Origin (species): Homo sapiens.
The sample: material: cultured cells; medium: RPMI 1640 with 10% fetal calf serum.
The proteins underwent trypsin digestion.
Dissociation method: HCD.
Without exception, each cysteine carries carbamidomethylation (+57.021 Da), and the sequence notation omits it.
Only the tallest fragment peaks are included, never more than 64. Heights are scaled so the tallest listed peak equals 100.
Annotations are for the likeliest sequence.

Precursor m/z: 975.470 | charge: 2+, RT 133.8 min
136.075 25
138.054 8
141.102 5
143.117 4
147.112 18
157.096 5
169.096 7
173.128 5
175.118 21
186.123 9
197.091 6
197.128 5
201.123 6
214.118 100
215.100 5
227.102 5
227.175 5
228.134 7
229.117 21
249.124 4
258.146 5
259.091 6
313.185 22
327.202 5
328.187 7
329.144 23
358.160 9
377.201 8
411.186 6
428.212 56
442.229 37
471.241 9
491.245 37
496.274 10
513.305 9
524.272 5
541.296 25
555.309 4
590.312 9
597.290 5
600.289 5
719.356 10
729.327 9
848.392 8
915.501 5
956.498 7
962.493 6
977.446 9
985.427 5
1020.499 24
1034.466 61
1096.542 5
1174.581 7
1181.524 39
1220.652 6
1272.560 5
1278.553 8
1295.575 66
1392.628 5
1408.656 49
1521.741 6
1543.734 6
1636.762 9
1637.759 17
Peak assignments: 147.112 (y1 +K), 377.201 (y3 +TE), 491.245 (y4 +N), 590.312 (y5 +V), 719.356 (y6 +E), 848.392 (y7 +E), 977.446 (y8 +E), 1034.466 (y9 +G), 1181.524 (y10 +F), 1295.575 (y11 +N), 1408.656 (y12 +I), 1521.741 (y13 +I), 1636.762 (y14 +D), 214.118 (b2 +VN), 313.185 (b3 +V), 428.212 (b4 +D), 541.296 (b5 +I), 258.146 (y2-H2O), 1278.553 (y11-NH3), 197.091 (b2-NH3), 411.186 (b4-NH3), 524.272 (b5-NH3), 186.123 (a2), 513.305 (a5), 201.123 (internal DI-CO), 215.100 (internal VD), 227.175 (internal II), 228.134 (internal IN), 229.117 (internal DI), 259.091 (internal EE), 328.187 (internal VDI), 329.144 (internal NVD), 358.160 (internal EEV), 442.229 (internal NVDI), 1637.759 (y14 M+1)
Match: VNVDIINFGEEEVNTEK as its M+1 isotope
Assignment confidence: 90%
Modifications: none
Chemical formula: C84H133N21O32
Explained intensity: 76%
Neutral mass: 1948.925 Da (M+1 peak)
Stretches of unproven order: V1-N2, T15-E16